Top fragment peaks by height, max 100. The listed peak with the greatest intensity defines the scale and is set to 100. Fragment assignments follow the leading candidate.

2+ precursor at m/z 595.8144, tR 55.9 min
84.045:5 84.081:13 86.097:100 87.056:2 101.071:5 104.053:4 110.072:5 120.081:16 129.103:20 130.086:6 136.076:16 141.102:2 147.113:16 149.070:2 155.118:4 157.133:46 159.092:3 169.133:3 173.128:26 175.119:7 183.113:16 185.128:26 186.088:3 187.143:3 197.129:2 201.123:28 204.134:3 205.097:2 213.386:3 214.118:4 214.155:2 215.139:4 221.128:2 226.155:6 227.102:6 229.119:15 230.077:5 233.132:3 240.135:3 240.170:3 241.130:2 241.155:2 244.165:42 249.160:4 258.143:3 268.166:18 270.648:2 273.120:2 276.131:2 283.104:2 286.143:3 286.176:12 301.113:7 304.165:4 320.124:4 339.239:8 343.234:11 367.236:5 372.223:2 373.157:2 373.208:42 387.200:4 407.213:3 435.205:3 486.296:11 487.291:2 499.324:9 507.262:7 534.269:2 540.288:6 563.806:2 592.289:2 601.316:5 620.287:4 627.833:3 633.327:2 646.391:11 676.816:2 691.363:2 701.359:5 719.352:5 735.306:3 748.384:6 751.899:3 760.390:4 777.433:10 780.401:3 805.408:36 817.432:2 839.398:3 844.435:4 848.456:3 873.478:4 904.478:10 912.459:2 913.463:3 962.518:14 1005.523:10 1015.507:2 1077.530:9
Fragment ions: 147.113 y1, 244.165 y2, 343.234 y3, 499.324 y5, 646.391 y6, 777.433 y7, 962.518 y10, 1077.530 y11, 229.119 b2, 286.143 b3, 129.103 y1-H2O, 130.086 y1-NH3, 226.155 y2-H2O, 201.123 a2, 258.143 a3, 186.088 int(GGA), 230.077 int(DGG), 301.113 int(DGGA), 304.165 int(FGV), 435.205 int(MFGV), 84.081 immonium K-NH3, 86.097 immonium L/I, 104.053 immonium M, 120.081 immonium F
First choice: LDGGAMFGVVPK
Confidence: 0.99
Modified residues: none; Calculated monoisotopic mass: 1189.6165 Da; Mass error: -1.9 ppm; Precursor neutral mass: 1189.614 Da; Residues whose order the peaks leave open: G4-A5, G8-V9

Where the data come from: Material from Maribacter sp. MAR_2009_72 was analysed. The sample: strain: MAR_2009_72 (DSM 29384); material: cells; medium: HaHa_100V with 0.3 g/L casamino acids; treatment: galactose; dose: 2 g/L; time: harvest at OD600 0.25. The protein sample was treated with trypsin for digestion. Instrument: Q Exactive HF, HCD.